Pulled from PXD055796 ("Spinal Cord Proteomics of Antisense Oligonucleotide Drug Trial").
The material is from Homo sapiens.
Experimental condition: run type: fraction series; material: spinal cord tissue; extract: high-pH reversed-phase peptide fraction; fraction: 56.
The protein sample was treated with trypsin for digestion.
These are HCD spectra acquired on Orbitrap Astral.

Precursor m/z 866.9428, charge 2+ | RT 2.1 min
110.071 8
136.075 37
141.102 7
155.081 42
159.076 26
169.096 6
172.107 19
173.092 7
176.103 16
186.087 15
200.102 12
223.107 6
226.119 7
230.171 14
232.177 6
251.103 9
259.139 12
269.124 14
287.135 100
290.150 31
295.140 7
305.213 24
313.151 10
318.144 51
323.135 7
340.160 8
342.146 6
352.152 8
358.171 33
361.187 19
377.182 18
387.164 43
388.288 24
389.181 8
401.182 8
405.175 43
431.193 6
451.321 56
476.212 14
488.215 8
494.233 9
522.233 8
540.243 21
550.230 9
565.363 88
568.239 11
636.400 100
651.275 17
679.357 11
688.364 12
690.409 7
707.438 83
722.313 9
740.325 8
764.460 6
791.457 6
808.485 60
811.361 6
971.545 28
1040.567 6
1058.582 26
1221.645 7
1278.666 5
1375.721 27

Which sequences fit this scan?
TGQAPGYSYTAANK(tmtpro)
Reliability: 99%
Competing matches: none in contention

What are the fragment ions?
ion	m/z
imm. Y	136.075
AP-CO internal	141.102
PG internal	155.081
b2	159.076
AP internal	169.096
QA-CO internal	172.107
TA internal	173.092
GQ internal	186.087
QA internal	200.102
YS-CO internal	223.107
APG internal	226.119
YS internal	251.103
a3	259.139
b3-H2O	269.124
b3	287.135
tag ion	305.213
PGY internal	318.144
b4-H2O	340.160
SYT internal	352.152
b4	358.171
APGY internal	389.181
PGYS internal	405.175
y1	451.321
b6-H2O	494.233
y2	565.363
PGYSY internal	568.239
y3	636.400
y10-H2O^2	679.357
y10^2	688.364
y4-NH3	690.409
y4	707.438
y5-NH3	791.457
y5	808.485
y6	971.545
y7-H2O	1040.567
y7	1058.582
y8	1221.645
y9	1278.666
y10	1375.721